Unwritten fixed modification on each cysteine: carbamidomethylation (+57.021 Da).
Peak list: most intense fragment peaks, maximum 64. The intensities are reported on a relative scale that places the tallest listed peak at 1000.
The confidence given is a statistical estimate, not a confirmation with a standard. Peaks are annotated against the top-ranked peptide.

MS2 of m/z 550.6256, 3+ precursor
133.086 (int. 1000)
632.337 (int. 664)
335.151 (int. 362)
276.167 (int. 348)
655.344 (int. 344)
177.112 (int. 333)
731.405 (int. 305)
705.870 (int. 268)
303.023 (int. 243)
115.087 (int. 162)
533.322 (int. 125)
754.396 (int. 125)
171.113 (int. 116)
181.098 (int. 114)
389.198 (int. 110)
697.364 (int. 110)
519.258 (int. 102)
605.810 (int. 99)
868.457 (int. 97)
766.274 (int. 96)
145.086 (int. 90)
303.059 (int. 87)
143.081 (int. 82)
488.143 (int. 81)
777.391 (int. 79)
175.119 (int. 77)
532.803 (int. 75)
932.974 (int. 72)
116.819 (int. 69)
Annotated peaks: 115.09 -> a2; 143.08 -> b2; 175.12 -> y1; 276.17 -> y2; 519.26 -> y4; 605.81 -> y10++; 632.34 -> y5; 655.34 -> y11++; 697.36 -> y12-NH3++; 705.87 -> y12++; 731.41 -> y6; 754.40 -> y13++; 868.46 -> y7
Call: AAPTVDLNHVLNETR
Match confidence: 0.99
Runners-up: nothing close
PTMs: none
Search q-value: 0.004
Precursor neutral mass: 1648.855 Da
Peptide ends: one end was not made by the enzyme
Order taken from the database: D6-N8, N12-E13

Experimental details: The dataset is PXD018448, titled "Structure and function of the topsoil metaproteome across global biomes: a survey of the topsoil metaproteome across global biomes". Sample conditions: organism: soil microbial community; material: topsoil (0-10 cm, composite); extract: SDS boiling extraction, in-gel tryptic digest. Digestion of the proteins employed trypsin. How were the spectra acquired? On Q Exactive, using HCD.